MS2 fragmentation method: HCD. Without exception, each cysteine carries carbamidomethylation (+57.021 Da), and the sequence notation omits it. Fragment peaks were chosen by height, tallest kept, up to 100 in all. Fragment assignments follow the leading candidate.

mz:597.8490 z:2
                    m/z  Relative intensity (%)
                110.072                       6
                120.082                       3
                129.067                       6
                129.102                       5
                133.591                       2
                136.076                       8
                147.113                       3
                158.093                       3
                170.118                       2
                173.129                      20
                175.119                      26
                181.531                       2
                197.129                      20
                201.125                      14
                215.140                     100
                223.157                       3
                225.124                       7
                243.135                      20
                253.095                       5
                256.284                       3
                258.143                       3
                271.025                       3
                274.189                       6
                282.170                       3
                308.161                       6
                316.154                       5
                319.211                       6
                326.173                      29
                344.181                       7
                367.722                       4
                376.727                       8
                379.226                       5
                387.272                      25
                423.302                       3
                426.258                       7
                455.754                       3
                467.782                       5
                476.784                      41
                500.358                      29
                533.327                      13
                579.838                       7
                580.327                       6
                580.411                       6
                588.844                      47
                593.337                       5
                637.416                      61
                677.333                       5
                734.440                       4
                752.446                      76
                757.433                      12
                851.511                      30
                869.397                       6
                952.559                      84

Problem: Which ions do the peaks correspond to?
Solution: y1+ = 175.119, y2+ = 274.189, y3+ = 387.272, y4+ = 500.358, y5+ = 637.416, y5++ = 319.211, y6+ = 752.446, y6++ = 376.727, y7+ = 851.511, y7++ = 426.258, y8+ = 952.559, y8++ = 476.784, y9++ = 533.327, b2+ = 243.135, b3+ = 344.181, y1-NH3+ = 158.093, y6-H2O+ = 734.440, y6-H2O++ = 367.722, y8-H2O++ = 467.782, b2-H2O+ = 225.124, b3-H2O+ = 326.173, b6-H2O+ = 677.333, a2+ = 215.140, prec-H2O++ = 588.844, int. TV-CO = 173.129, int. TV = 201.125, int. DH = 253.095, int. TVD = 316.154, immonium H = 110.072

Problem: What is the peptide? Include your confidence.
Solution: EITVDHLLVR
Confidence in the match: almost certain

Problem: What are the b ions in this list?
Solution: b2 and b3.

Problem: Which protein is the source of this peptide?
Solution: Protein-glutamine gamma-glutamyltransferase 5 (TGM5, O43548), residues 25 to 34.

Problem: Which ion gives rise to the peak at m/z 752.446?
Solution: The signal at m/z 752.446 corresponds to y6+, namely the last 6 residues (DHLLVR), charge 1+.